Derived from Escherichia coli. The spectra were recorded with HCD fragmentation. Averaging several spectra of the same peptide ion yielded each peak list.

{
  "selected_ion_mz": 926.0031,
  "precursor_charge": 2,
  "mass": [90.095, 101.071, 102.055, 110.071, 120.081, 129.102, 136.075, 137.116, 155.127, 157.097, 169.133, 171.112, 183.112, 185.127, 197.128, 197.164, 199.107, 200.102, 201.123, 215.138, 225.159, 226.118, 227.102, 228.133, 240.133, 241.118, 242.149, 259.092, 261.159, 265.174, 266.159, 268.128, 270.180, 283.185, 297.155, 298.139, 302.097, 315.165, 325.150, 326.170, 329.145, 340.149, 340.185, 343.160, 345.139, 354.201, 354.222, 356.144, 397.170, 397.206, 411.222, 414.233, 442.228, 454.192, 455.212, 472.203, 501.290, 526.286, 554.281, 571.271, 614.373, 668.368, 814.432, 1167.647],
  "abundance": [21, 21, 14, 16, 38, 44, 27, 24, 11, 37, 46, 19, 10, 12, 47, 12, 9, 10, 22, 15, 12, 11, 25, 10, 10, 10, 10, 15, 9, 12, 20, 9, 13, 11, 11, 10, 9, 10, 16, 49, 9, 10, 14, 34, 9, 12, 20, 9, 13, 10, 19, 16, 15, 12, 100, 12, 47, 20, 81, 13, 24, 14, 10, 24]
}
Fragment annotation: 155.127 y1 +K(+8.01); 283.185 y2 +Q; 354.222 y3 +A; 501.290 y4 +F; 614.373 y5 +I; 1167.647 y10; 343.160 b4; 442.228 b5 +V; 571.271 b6 +E; 137.116 y1-18; 265.174 y2-18; 266.159 y2-17; 268.128 b3-18; 325.150 b4-18; 315.165 a4; 414.233 a5; 270.180 int. LGV; 326.170 int. PVE; 340.185 int. EIP; 455.212 int. PVEE; 554.281 int. PVEEV; 101.071 imm(Q); 102.055 imm(E); 120.081 imm(F)
Possible peptides:
* GDLGVEIPVEEVIFAQK(+8.01) (prob. 99%)
Modifications: a heavy SILAC label on K17
Share of listed intensity explained: 50%
Bond coverage: 9 of 16
From protein: Pyruvate kinase I (pykF, P0AD61)
Location: 245-261
Organism: Escherichia coli